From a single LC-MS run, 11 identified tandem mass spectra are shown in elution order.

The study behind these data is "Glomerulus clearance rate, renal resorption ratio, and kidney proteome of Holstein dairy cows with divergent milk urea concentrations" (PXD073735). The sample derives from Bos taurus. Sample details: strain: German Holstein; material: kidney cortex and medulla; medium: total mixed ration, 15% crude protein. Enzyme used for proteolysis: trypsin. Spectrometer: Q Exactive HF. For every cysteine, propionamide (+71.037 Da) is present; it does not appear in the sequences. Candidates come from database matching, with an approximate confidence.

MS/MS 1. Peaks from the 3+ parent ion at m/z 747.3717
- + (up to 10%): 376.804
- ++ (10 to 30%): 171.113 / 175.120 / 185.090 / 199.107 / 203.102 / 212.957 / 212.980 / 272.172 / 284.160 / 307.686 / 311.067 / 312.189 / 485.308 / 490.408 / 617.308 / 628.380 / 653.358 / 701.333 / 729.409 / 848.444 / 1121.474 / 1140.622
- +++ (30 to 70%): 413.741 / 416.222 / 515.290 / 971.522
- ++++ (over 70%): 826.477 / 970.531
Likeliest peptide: TTVTTTM(ox)SSSSGLGSPTIVGSPR - very likely, 90%
PTMs: oxidation on M7; Order not shown by the fragments: V3-S11, G12-L13, G14-S15, P16-T17, G20-S21
What each peak is:
826.477,y8
970.531,y10
416.222,y4
413.741,y8²⁺
515.290,y5
203.102,b2
185.090,b2-H2O
1140.622,y12
199.107,internal-PT
628.380,y6
175.120,y1
284.160,b3-H2O
312.189,internal-PTI
171.113,internal-GL
272.172,y2

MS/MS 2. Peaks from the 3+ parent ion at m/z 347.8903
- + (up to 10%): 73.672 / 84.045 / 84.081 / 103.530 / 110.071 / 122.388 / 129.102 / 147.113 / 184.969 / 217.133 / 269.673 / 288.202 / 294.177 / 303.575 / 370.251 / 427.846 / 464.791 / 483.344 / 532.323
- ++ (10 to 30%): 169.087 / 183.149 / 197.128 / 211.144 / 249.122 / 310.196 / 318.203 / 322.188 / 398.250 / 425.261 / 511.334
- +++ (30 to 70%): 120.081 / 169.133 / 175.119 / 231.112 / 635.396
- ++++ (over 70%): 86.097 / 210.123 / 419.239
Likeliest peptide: LPPVPLHIR - very likely, 85% or LPPVPLHLR - long shot, 15%
These differ only by I and L, which have the same mass.
PTMs: none; Order not shown by the fragments: P3-V4
What each peak is (top candidate):
86.097,Imm-L/I
635.396,y5
175.119,y1
318.203,y5²⁺
310.196,y8³⁺
183.149,a2
211.144,b2
425.261,y3
110.071,Imm-H
464.791,y8²⁺
288.202,y2
269.673,y4²⁺
Another precursor seems to contribute: RQILLPFR, charge 3, m/z 348.22; its peaks: y2 322.188, b3 398.250, y3 419.239, b4 511.334, y4 532.323

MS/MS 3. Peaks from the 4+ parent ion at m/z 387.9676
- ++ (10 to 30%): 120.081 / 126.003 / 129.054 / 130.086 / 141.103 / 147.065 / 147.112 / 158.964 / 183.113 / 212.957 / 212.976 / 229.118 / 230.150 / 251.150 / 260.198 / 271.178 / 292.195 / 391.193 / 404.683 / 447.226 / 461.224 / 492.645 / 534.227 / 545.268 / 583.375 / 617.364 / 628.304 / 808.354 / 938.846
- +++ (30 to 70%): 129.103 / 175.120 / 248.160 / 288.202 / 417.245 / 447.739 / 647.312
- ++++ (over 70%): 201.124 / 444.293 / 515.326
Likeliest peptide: KHQDPDSLIAGVIR - very likely, 90%
PTMs: none; Order not shown by the fragments: K1-S7, G11-V12
What each peak is:
515.326,y5
444.293,y4
175.120,y1
288.202,y2
808.354,b7
404.683,b7²⁺
461.224,b8²⁺
271.178,y2-NH3

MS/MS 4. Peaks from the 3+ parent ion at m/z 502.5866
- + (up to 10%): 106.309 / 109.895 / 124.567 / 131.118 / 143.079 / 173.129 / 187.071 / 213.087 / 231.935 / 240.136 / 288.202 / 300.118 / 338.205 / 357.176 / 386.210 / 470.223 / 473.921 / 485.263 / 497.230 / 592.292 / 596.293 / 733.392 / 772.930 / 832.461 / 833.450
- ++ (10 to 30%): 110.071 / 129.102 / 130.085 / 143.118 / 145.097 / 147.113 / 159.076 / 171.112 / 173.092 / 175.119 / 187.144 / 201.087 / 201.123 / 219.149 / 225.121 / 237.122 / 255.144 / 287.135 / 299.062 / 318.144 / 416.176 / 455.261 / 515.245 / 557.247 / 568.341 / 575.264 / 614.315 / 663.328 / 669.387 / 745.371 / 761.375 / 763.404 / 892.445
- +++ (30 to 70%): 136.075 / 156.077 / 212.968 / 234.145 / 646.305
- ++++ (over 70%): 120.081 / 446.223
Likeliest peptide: TGQEVVFVAEPDSK - near certain, 99%
PTMs: none; Order not shown by the fragments: T1-G2, P11-D12
What each peak is:
120.081,Imm-F
446.223,y4
646.305,y6
234.145,y2
745.371,y7
614.315,b6
173.092,internal-AE-CO
129.102,y1-H2O
147.113,y1
159.076,b2
515.245,b5
892.445,y8
575.264,y5
287.135,b3
171.112,internal-VA
416.176,b4
761.375,b7
130.085,y1-NH3
143.118,internal-VA-CO
201.087,internal-AE
213.087,internal-PD
497.230,b5-H2O
300.118,internal-PDS
357.176,internal-QEV

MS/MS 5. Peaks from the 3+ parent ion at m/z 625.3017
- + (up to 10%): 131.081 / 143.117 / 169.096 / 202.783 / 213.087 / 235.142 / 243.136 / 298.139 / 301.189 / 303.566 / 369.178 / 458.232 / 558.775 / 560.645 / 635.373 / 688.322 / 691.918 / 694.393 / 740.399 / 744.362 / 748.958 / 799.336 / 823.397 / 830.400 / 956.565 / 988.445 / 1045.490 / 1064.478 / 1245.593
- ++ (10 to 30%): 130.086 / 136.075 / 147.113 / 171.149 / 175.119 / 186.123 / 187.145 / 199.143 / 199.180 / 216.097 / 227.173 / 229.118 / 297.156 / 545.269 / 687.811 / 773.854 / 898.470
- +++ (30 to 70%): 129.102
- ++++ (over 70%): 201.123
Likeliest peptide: DISAIEEAM(ox)SASLQQHK - near certain, 99%
PTMs: oxidation on M9; Order not shown by the fragments: D1-I2, S3-A4, S10-A11, S12-H16
What each peak is:
201.123,a2
129.102,y1-H2O
229.118,b2
147.113,y1
130.086,y1-NH3
898.470,y8
687.811,y12²⁺
823.397,y15²⁺
298.139,b3-H2O
740.399,y6
744.362,y13²⁺
1245.593,y11
1045.490,y9
558.775,y10²⁺
369.178,b4-H2O

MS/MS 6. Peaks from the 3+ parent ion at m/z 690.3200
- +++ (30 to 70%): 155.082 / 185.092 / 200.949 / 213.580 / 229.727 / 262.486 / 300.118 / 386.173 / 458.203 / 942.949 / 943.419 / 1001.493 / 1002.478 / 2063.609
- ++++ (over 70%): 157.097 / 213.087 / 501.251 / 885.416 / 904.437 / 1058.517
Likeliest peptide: SPDWLM(ox)HQGPPDTAEMIK - very likely, 90%
PTMs: oxidation on M6; Order not shown by the fragments: S1-P2, W4-Q8, P11-K18
What each peak is:
501.251,y9²⁺
1058.517,y10
885.416,y15²⁺
904.437,y8
213.087,internal-PD
157.097,a2
185.092,b2
300.118,b3
1001.493,y9
155.082,internal-GP

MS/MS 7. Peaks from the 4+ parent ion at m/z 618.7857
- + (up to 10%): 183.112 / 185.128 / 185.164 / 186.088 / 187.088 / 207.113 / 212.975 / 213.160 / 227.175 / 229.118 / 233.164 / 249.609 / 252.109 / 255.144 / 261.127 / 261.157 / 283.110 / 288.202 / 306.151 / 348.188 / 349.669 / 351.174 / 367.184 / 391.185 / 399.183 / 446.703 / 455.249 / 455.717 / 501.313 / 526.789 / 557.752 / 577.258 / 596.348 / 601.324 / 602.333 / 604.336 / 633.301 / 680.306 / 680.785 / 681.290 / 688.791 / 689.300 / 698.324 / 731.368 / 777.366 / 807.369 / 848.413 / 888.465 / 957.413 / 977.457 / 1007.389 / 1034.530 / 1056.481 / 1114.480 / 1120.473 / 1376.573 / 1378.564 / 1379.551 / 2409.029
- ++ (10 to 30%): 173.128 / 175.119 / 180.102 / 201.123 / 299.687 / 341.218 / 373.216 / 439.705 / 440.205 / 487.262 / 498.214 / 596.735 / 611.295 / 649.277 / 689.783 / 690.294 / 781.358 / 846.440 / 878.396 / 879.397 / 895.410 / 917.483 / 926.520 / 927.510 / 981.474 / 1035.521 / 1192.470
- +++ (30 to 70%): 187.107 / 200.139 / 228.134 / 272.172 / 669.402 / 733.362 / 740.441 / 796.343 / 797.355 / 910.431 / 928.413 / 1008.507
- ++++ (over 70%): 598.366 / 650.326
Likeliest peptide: SVGQYDNHGSFGELALM(ox)YNTPR - very likely, 90%
PTMs: oxidation on M17; Order not shown by the fragments: S1-V2, G3-E13
What each peak is:
650.326,y5
797.355,y6
272.172,y2
733.362,y6-CH4SO
910.431,y7
187.107,b2
487.262,y4
846.440,y7-CH4SO
175.119,y1
689.783,b13²⁺
917.483,y8-CH4SO
373.216,y3
981.474,y8
399.183,y6²⁺
777.366,y14-H2O²⁺
255.144,y2-NH3
633.301,y5-NH3
1378.564,b13
681.290,b13-H2O²⁺ M+1
680.785,b13-H2O²⁺
367.184,y6-CH4SO²⁺

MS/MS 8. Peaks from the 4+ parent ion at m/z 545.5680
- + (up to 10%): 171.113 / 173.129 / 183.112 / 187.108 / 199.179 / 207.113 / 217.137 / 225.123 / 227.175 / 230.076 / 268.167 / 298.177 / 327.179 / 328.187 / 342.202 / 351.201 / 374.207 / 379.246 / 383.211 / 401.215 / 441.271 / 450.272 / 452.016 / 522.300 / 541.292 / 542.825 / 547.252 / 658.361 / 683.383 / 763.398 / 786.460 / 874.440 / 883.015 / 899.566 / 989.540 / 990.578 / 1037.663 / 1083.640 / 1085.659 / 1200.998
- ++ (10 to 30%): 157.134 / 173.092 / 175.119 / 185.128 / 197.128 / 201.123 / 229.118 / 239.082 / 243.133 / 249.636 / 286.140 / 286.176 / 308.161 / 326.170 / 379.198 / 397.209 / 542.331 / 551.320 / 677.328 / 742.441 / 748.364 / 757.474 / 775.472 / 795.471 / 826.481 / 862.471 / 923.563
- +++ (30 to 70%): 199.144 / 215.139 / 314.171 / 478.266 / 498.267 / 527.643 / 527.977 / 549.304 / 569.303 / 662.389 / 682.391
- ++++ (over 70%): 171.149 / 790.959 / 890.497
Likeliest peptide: EITALAPSTMKIKIIAPPER - near certain, 99%
PTMs: none; Order not shown by the fragments: E1-I2, T3-A4, S8-I12, P18-E19
What each peak is:
790.959,y14²⁺
215.139,a2
498.267,y4
527.977,y14³⁺ M+1
569.303,y5
682.391,y6
527.643,y14³⁺
326.170,b3-H2O
286.176,internal-ITA
249.636,y4²⁺
175.119,y1
826.481,y15²⁺
551.320,y15³⁺
795.471,y7
397.209,b4-H2O
923.563,y8
742.441,y13²⁺
243.133,b2
286.140,internal-PST
658.361,internal-PSTMKI
225.123,b2-H2O
401.215,y3
883.015,y16²⁺
268.167,internal-ITA-H2O

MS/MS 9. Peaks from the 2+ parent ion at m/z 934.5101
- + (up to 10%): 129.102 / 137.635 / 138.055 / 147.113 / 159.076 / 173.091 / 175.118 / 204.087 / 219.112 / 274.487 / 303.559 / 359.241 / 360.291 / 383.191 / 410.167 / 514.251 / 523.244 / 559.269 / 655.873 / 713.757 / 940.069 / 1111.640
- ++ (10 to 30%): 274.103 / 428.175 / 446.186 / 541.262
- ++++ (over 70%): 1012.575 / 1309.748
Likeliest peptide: TASADLPTVPLGSAVEAIR - very likely, 90%
PTMs: none; Order not shown by the fragments: T1-A2, S3-D5, P7-T8, P10-E16, A17-I18
What each peak is:
1309.748,y13
1012.575,y10
541.262,b6-H2O
428.175,b5-H2O
446.186,b5
274.103,internal-SAD
559.269,b6
175.118,y1
1111.640,y11
173.091,b2
359.241,y3
159.076,internal-AS

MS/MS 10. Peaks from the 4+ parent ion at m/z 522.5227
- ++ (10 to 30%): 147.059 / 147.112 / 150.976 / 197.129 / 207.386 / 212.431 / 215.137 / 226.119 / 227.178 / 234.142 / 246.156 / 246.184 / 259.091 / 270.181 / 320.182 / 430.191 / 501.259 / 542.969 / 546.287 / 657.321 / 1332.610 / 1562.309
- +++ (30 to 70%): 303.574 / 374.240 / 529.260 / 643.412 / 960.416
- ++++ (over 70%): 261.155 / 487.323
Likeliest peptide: KGDEVQCEIEELGVIINK - near certain, 99%
PTMs: only the fixed ones; Order not shown by the fragments: K1-E4, C7-E8, I9-L12, G13-V14
What each peak is:
487.323,y4
261.155,y2
643.412,y6
374.240,y3
529.260,b5
960.416,b8
147.112,y1
430.191,b4
657.321,b6
259.091,internal-EE
270.181,internal-LGV

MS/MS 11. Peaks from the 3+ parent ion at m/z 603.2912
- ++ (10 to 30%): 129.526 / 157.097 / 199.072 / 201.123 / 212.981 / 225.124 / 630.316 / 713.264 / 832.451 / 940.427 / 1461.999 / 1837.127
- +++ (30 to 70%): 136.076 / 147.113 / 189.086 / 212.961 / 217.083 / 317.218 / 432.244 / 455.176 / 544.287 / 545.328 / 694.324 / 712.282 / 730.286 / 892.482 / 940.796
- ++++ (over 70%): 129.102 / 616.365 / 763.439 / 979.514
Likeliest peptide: QLDDEEVSEFALDGLK - near certain, 99%
PTMs: none; Order not shown by the fragments: Q1-E6, G14-L15
What each peak is:
129.102,y1-H2O
763.439,y7
616.365,y6
979.514,y9
217.083,internal-SE
317.218,y3
712.282,b6-H2O
189.086,internal-SE-CO
730.286,b6
147.113,y1
892.482,y8
432.244,y4
545.328,y5
455.176,b4-NH3
199.072,internal-SE-H2O
713.264,b6-NH3
225.124,b2-NH3